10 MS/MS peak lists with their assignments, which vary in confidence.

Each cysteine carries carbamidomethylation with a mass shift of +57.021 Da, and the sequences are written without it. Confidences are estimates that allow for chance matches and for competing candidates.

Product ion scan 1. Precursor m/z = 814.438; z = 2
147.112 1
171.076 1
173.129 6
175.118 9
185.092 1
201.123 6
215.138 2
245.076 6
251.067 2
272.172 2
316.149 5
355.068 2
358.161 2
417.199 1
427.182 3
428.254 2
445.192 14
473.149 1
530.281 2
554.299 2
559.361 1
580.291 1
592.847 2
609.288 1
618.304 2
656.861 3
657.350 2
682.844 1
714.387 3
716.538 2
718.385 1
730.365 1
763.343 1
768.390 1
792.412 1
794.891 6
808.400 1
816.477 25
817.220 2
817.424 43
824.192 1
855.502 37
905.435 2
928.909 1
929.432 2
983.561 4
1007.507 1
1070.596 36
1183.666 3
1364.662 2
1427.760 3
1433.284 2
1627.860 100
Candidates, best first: {"SLDEISQPAQELK(me)R": "65%", "SLDEISQPAQE(me)LKR": "25%"}
The fragments leave the site open.
Observed mass: 1626.861 Da
Ions assigned, taking the likeliest candidate:
- a2, 173.129
- y1, 175.118
- b2, 201.123
- b3, 316.149
- internal LDE, 358.161
- a4, 417.199
- b4-H2O, 427.182
- y7^2, 428.254
- b4, 445.192
- y4, 559.361
- y11^2, 656.861
- y12^2, 714.387
- b13-H2O^2, 718.385
- y7, 855.502
- y8, 983.561
- y9, 1070.596
- y10, 1183.666
- y12, 1427.760
- precursor, 1627.860

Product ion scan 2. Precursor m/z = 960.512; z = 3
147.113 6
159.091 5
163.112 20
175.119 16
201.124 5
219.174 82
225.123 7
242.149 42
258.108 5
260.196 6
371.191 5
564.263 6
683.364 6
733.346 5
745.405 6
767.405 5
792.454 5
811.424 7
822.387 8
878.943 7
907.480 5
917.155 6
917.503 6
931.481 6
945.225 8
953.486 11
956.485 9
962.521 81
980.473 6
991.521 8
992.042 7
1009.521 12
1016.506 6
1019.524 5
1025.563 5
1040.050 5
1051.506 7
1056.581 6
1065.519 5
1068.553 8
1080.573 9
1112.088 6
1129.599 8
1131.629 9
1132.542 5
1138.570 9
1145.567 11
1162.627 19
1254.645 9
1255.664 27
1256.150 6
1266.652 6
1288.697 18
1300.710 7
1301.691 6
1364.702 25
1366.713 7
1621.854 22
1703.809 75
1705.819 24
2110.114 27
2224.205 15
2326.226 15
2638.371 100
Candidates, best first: unknown
Observed mass: 2878.514 Da

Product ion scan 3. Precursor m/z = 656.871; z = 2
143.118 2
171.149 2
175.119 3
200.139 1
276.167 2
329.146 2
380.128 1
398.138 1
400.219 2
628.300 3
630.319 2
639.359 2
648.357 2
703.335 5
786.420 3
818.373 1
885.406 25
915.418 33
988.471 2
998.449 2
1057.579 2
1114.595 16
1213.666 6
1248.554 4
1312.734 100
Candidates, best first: {"VVGK(me)EQGQNLAR": "30%", "VVGKE(me)QGQNLAR": "10%", "none of these": "60%"}
The fragments leave the site open.
Observed mass: 1311.727 Da
Ions assigned, taking the likeliest candidate:
- a2, 171.149
- y1, 175.119
- precursor-NH3^2, 648.357
- y7, 786.420
- y9, 1057.579
- y10, 1114.595
- y11, 1213.666
- precursor, 1312.734

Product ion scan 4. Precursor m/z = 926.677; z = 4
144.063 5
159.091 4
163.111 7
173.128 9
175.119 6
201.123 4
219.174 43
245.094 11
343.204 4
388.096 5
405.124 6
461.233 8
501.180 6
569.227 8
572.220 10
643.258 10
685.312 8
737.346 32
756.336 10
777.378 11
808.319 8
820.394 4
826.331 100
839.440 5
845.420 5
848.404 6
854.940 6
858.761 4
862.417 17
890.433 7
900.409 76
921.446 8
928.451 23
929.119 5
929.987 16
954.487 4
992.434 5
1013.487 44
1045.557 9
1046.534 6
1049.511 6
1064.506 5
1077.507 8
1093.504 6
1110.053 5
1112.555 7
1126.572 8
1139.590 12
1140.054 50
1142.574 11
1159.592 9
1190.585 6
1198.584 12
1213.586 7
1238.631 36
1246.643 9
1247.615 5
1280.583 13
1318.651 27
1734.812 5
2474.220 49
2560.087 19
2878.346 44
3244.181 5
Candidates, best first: no reliable match
Observed mass: 3702.679 Da

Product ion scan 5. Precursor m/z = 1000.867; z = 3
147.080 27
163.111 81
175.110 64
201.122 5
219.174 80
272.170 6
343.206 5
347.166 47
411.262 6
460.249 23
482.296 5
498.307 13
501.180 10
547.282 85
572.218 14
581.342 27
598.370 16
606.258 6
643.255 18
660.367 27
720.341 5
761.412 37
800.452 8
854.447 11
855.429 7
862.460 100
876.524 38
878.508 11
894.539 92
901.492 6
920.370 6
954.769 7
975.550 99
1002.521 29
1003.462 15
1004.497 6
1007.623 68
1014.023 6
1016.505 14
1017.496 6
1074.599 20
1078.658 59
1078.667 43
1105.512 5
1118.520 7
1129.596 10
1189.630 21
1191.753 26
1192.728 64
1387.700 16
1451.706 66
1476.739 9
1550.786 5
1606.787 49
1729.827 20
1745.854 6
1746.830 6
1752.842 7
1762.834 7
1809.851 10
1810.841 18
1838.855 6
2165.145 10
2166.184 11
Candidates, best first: {"K(me2)QNVVPTVLALGSDVDM(ox)DVLTTLSLGDR": "85%", "none of these": "15%"}
Formula: C129H222N34O45S; Share of listed intensity explained: 55%; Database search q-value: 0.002; Observed mass: 2999.579 Da; Residues whose order the peaks leave open: K1-V4, V5-V8, S13-D14, D16-M17, G26-R28
Ions assigned:
- internal TV, 201.122
- y3, 347.166
- internal PTVL, 411.262
- y4, 460.249
- internal PTVLA, 482.296
- b4, 498.307
- y5, 547.282
- y6, 660.367
- y7, 761.412
- y8, 862.460
- b8-H2O, 876.524
- b8, 894.539
- y9, 975.550
- b9, 1007.623
- y10, 1074.599
- b10, 1078.658
- y11, 1189.630
- b11, 1191.753
- y13-CH4SO, 1387.700
- y13, 1451.706
- y14, 1550.786
- y17-CH4SO, 1745.854
- y16, 1752.842
- y17, 1809.851
- y17 M+1, 1810.841

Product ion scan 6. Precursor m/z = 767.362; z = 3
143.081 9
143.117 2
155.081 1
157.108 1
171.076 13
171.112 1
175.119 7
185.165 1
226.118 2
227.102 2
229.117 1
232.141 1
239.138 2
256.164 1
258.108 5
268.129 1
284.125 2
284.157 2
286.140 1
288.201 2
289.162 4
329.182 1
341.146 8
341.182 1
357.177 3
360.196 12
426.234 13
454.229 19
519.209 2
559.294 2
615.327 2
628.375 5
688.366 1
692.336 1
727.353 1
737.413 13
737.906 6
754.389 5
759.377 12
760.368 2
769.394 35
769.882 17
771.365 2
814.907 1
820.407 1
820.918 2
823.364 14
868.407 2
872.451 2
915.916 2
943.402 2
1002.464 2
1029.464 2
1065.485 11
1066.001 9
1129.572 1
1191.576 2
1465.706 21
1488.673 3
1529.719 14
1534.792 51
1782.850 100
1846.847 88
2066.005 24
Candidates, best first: {"GP(ox)P(ox)GLP(ox)GFP(ox)GSP(ox)GPM(ox)GIRGDQGR": "25%", "GP(ox)P(ox)GLP(ox)GFP(ox)GSP(ox)GP(ox)MGIRGDQGR": "10%", "none of these": "65%"}
The fragments leave the site open.
Observed mass: 2299.064 Da
Ions assigned, taking the likeliest candidate:
- a2, 143.081
- y1-H2O, 157.108
- b2, 171.076
- y1, 175.119
- y2, 232.141
- internal P(ox)GS, 258.108
- internal P(ox)GP, 268.129
- b3, 284.125
- b4, 341.146
- internal GLP(ox)G, 341.182
- y3, 360.196
- a5, 426.234
- b5, 454.229
- b8, 771.365
- y15-CH4SO, 1465.706
- y15, 1529.719
- y18-CH4SO, 1782.850
- y18, 1846.847
- y21-CH4SO, 2066.005

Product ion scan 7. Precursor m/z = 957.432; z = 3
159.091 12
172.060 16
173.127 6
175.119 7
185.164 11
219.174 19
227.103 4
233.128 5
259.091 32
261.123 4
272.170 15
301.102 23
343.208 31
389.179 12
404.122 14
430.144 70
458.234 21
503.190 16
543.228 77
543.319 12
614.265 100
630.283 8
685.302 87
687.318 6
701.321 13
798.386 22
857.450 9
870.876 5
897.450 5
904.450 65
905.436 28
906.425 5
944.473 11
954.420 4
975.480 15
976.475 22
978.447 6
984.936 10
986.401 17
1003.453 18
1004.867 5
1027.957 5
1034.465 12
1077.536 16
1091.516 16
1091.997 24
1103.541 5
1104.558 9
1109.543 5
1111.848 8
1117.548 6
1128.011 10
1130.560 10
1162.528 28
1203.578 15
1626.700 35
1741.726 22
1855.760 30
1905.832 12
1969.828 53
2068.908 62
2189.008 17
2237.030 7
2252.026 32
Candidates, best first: {"TDNELSALVVDNGSGM(ox)CKAGFGGDDAPR selected as M+1": "65%", "none of these": "35%"}
Observed mass: 2869.274 Da (M+1 peak)
Ions assigned:
- y1, 175.119
- y2, 272.170
- y3, 343.208
- y4, 458.234
- y6, 630.283
- b18^2, 954.420
- b21^2, 1091.997

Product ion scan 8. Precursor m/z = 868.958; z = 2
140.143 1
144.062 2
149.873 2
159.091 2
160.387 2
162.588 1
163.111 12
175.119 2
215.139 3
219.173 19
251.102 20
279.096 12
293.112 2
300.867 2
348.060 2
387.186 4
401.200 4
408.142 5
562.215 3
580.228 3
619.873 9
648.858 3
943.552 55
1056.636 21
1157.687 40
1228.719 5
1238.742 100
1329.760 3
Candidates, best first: {"DYETATLSDIK(fo)ALIR": "85%", "none of these": "15%"}
Formula: C76H125N19O27; Share of listed intensity explained: 51%; Observed mass: 1735.901 Da; Residues whose order the peaks leave open: D1-Y2, S8-I14
Ions assigned:
- y1, 175.119
- internal TL, 215.139
- a2, 251.102
- b2, 279.096
- internal YE, 293.112
- b3, 408.142
- b5-H2O, 562.215
- b5, 580.228
- y8, 943.552
- y9, 1056.636
- y10, 1157.687
- y11, 1228.719
- y12, 1329.760

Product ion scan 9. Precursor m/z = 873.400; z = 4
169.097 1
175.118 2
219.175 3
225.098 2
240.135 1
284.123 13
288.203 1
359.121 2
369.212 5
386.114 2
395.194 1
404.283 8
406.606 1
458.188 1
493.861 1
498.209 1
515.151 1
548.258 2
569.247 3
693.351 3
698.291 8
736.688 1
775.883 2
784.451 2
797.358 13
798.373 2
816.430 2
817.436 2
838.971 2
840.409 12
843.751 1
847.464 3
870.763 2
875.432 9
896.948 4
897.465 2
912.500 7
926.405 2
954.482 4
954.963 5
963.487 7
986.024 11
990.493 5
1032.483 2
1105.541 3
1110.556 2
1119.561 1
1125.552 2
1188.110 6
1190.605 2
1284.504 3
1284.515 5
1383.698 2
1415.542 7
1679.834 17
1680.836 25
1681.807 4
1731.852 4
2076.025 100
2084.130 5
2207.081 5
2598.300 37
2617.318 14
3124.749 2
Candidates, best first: {"SHCIAEVENDEMPADLPSLAADFVESK(me)DVCK": "20%", "SHCIAEVENDEMPADLPSLAADFVE(me)SKDVCK": "5%", "SHCIAEVENDEMPADLPSLAADFVESKD(me)VCK": "5%", "none of these": "70%"}
The fragments leave the site open.
Observed mass: 3489.571 Da
Ions assigned, taking the likeliest candidate:
- internal PA, 169.097
- b2, 225.098
- internal PAD, 284.123
- internal END, 359.121
- internal PSLA, 369.212
- internal VEND, 458.188
- b4, 498.209
- b5, 569.247
- b6, 698.291
- b7, 797.358
- y15^2, 840.409
- y16^2, 896.948
- b8, 926.405
- y17^2, 954.482
- y9, 1125.552
- b11, 1284.515
- b12, 1415.542
- y15, 1679.834
- y15 M+1, 1680.836
- y19, 2076.025
- y20, 2207.081

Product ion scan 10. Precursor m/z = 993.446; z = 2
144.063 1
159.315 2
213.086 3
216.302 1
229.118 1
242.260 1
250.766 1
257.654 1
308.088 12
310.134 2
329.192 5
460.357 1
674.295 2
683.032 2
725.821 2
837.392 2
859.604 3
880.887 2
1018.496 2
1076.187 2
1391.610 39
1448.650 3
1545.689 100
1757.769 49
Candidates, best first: {"DIPDPGP(ox)P(ox)GDQGPP(ox)GPDGPR": "10%", "DIPDPGPP(ox)GDQGP(ox)P(ox)GPDGPR": "10%", "DIPDPGPP(ox)GDQGPP(ox)GP(ox)DGPR": "10%", "none of these": "70%"}
The fragments leave the site open.
Observed mass: 1984.877 Da
Ions assigned, taking the likeliest candidate:
- internal PD, 213.086
- b2, 229.118
- y3, 329.192
- y14, 1391.610
- y16, 1545.689
- y18, 1757.769

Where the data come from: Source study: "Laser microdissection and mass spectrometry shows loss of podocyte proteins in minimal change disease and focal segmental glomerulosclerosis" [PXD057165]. The sample was obtained from Homo sapiens. The protein sample was treated with trypsin for digestion. Source instrument: Q Exactive.